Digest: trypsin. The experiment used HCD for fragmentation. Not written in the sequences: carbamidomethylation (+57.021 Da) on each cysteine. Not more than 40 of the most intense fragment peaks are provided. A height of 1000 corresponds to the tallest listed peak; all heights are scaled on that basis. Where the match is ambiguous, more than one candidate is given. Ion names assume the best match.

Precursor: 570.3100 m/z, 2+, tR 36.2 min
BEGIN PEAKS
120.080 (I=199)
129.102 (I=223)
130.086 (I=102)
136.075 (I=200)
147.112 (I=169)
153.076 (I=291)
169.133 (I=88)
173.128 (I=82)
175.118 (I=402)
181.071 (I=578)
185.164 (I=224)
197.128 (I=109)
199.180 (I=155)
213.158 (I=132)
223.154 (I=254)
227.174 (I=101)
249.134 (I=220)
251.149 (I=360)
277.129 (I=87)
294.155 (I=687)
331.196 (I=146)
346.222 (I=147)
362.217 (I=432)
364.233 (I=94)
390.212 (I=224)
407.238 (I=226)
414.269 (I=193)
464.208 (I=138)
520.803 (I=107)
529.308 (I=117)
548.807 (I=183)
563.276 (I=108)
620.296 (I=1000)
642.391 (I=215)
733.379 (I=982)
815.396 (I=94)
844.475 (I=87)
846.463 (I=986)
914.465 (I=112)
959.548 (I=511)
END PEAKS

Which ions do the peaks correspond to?
y6 (620.30) | y8 (846.46) | y7 (733.38) | b2 (294.16) | b1 (181.07) | y9 (959.55) | y1 (175.12) | a1 (153.08) | b3 (407.24) | int. LL-CO (199.18) | y4 (464.21) | y5 (563.28) | int. LL (227.17)

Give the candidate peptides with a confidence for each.
- (+43.01)-HLLIGVSSDR [secure]

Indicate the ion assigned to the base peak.
Ion y6 is the peak at m/z 620.296: the last 6 residues (GVSSDR), charge 1+.

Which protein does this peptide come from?
ATP synthase F(1) complex subunit gamma, mitochondrial (ATP5F1C, P36542), residues 91 to 100.

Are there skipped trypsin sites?
No site was missed.